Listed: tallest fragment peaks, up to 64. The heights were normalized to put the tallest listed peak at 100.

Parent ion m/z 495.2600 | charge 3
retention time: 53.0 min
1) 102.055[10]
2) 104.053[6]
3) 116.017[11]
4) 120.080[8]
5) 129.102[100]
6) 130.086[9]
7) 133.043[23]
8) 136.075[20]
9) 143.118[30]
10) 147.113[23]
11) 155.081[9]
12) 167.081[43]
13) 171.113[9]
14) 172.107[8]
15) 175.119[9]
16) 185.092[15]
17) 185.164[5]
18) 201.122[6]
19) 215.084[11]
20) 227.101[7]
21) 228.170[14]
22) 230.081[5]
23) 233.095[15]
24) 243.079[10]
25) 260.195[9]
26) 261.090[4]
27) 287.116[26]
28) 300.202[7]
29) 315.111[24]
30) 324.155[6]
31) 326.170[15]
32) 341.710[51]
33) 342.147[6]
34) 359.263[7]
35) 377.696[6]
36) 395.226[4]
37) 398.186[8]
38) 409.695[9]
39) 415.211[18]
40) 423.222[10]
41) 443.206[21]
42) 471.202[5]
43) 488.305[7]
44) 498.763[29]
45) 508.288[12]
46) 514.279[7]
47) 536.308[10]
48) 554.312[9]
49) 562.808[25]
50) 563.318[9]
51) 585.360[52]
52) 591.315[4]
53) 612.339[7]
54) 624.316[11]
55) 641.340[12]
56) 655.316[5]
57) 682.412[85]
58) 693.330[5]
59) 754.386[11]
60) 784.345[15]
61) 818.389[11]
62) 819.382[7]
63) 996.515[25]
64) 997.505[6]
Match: EMVKPGC(cam)PPEVLK [near certain]
Monoisotopic mass: 1482.7575 Da | Error: +0.5 ppm | Explained intensity: 64% | Bonds covered: 9 of 12 | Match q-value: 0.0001 | Source protein: Probable ATP-dependent 6-phosphofructokinase (AXG93_2528s1340, A0A176WNN5) | Position in protein: 581-593 | Organism: Marchantia polymorpha | Measured neutral mass: 1482.758 Da | Order not shown by the fragments: E1-M2, P5-C7
Annotation: y1 at 147.113, y2 at 260.195, y3 at 359.263, y4 at 488.305, y5 at 585.360, y6 at 682.412, y6 2+ at 341.710, y9 at 996.515, y9 2+ at 498.763, y10 2+ at 562.808, y11 2+ at 612.339, b2 at 261.090, y1-H2O at 129.102, y1-NH3 at 130.086, b2-H2O at 243.079, b3-H2O at 342.147, b6-H2O at 624.316, b7-H2O at 784.345, a1 at 102.055, a2 at 233.095, int PG at 155.081, int PE at 227.101, int VK at 228.170, int PGC(cam) at 315.111, int PPE at 324.155, int PEV at 326.170, int PPEV at 423.222, int KPGC(cam) at 443.206, int PPEVL at 536.308, immonium M at 104.053, immonium C(cam) at 133.043

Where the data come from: The sample was prepared from Marchantia polymorpha. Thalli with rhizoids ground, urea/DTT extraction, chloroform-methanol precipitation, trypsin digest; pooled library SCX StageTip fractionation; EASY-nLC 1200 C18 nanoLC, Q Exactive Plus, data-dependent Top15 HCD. Protease: trypsin. The instrument was Q Exactive Plus, and the fragmentation method was HCD.